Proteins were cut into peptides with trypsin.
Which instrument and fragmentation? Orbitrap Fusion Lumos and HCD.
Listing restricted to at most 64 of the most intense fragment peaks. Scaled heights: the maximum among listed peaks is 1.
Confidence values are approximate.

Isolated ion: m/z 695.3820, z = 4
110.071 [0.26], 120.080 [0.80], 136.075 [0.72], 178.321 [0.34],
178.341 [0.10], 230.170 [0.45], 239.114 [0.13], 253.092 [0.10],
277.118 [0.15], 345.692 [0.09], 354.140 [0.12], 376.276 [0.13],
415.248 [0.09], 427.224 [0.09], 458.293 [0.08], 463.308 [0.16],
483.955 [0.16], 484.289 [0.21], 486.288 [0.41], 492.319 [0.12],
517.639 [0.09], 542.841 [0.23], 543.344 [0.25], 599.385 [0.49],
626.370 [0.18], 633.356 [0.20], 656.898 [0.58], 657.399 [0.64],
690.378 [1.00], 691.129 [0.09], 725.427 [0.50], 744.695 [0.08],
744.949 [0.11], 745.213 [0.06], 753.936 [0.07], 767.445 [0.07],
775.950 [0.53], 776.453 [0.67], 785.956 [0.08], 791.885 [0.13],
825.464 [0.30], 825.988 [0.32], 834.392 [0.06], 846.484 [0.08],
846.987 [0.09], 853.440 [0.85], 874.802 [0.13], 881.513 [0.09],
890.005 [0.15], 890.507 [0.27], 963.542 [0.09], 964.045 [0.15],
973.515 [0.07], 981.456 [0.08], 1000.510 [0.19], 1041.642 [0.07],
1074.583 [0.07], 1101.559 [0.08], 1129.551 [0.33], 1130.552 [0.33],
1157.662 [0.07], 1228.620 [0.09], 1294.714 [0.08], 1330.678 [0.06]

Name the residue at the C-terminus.
K, that is, lysine.

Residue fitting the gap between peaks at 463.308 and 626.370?
Gap: 163.062 | Match: tyrosine (Y) | Residue mass: 163.063

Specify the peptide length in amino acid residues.
19 residues.

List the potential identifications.
* [TMT6plex]-GAGAFGYFEVTHDITK[TMT6plex]YSK[TMT6plex] | 0.99

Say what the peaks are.
- 110.07: H immonium
- 120.08: F immonium
- 136.08: Y immonium
- 230.17: whole tag
- 239.11: internal-TH
- 253.09: internal-HD
- 277.12: internal-FE
- 354.14: internal-THD
- 376.28: y1
- 415.25: b3
- 458.29: a4
- 463.31: y2
- 483.96: y8+++
- 484.29: y8+++ M+1
- 486.29: b4
- 492.32: y4++
- 517.64: y9+++
- 542.84: y5++
- 543.34: y5++ M+1
- 599.39: y6++
- 626.37: y3
- 633.36: b5
- 656.90: y7++
- 657.40: y7++ M+1
- 690.38: b6
- 691.13: precursor-NH3++++
- 725.43: y8++
- 767.45: y9-NH3++
- 775.95: y9++
- 776.45: y9++ M+1
- 853.44: b7
- 890.01: y11++
- 890.51: y11++ M+1
- 963.54: y12++
- 964.05: y12++ M+1
- 1000.51: b8
- 1101.56: a9
- 1129.55: b9
- 1130.55: b9 M+1
- 1228.62: b10

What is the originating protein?
Catalase (CAT, P04040), residues 78 to 96.

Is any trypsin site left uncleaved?
1, after K16.

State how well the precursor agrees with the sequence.
The error is -0.3 ppm, given a calculated m/z of 695.3822.